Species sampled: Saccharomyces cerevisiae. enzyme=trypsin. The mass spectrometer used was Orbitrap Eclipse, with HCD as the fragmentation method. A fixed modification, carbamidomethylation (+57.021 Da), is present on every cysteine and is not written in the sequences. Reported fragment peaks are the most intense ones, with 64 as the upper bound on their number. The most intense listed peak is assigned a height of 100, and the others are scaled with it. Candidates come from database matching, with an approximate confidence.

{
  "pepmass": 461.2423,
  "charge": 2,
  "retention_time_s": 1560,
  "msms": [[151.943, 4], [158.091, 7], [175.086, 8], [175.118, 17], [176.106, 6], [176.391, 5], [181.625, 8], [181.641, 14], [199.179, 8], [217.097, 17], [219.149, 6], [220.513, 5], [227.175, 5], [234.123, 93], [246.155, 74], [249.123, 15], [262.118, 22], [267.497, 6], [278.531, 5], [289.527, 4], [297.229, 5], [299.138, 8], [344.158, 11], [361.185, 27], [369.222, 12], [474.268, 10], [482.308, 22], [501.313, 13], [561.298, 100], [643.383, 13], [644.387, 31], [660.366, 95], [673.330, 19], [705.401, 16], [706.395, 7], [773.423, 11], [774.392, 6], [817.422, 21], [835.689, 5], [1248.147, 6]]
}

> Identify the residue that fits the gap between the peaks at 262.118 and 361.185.
A residue mass of 99.068, that of valine (V), matches the observed gap of 99.067.

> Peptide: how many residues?
8 residues long.

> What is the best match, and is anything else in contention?
NFVSIDAR (0.99)

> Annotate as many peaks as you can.
- y1-NH3, 158.091
- y1, 175.118
- a2, 234.123
- y2, 246.155
- b2, 262.118
- b3-NH3, 344.158
- b3, 361.185
- y4, 474.268
- b5, 561.298
- y6, 660.366

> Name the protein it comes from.
Protein disulfide-isomerase (PDI1, P17967), residues 289 to 296.

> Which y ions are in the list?
y1, y2, y4 and y6.

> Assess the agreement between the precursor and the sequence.
By calculation the m/z is 461.2431, which means an error of -1.7 ppm.